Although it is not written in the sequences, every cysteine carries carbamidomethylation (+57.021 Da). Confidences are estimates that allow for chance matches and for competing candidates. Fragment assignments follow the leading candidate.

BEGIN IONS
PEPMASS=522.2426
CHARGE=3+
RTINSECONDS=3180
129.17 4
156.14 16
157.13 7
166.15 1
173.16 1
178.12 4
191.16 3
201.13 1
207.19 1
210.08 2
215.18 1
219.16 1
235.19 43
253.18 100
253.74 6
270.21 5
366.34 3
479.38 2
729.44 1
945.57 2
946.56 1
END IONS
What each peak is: 129.17 a1, 253.18 b4^2 or y4^2, 945.57 y8
Candidates: {"RSNM[+15.9949]DLNVNNESR": 0.90}
Mods: oxidation on M4; Calculated monoisotopic mass: 1563.7060 Da; Error: +0.0 ppm; Share of listed intensity explained: 51%; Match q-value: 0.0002

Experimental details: Enzyme used for proteolysis: trypsin. Fragmentation was carried out by HCD. Low-resolution MS/MS; allow 0.5 m/z on fragment masses.